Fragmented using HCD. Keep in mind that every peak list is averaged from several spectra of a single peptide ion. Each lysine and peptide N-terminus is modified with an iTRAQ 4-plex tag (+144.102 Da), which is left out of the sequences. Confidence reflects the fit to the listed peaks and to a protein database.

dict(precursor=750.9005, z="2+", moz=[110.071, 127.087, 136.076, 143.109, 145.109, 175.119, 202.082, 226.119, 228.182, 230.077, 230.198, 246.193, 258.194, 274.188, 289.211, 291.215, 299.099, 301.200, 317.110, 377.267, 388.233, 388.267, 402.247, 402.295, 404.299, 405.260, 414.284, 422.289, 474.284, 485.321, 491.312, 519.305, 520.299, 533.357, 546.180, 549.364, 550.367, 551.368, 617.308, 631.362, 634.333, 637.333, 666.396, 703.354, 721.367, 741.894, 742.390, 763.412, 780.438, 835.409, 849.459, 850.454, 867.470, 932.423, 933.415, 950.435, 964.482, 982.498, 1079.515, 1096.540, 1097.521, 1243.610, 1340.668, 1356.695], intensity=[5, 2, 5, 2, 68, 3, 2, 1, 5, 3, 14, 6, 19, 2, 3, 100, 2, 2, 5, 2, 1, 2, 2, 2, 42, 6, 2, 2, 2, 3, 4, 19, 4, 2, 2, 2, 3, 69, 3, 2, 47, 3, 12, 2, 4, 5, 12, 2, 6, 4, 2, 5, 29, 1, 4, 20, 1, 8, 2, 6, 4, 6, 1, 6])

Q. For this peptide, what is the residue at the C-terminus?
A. The residue is lysine (K).

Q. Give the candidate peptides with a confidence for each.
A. LFNDSNDFLK (prob. 0.99)

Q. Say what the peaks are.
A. {"145.109": "intact tag", "202.082": "int(SN)", "230.077": "int(ND)", "230.198": "a1", "258.194": "b1", "274.188": "y1-17", "291.215": "y1", "299.099": "int(NDS-18)", "317.110": "int(NDS)", "377.267": "a2", "404.299": "y2", "405.260": "b2", "491.312": "a3", "519.305": "b3", "533.357": "y3-18", "551.368": "y3", "617.308": "b4-17", "634.333": "b4", "666.396": "y4", "703.354": "b5-18", "721.367": "b5", "741.894": "precursor-18^2", "742.390": "precursor-17^2", "763.412": "y5-17", "780.438": "y5", "835.409": "b6", "849.459": "y6-18", "867.470": "y6", "932.423": "b7-18", "933.415": "b7-17", "950.435": "b7", "964.482": "y7-18", "982.498": "y7", "1096.540": "y8", "1243.610": "y9"}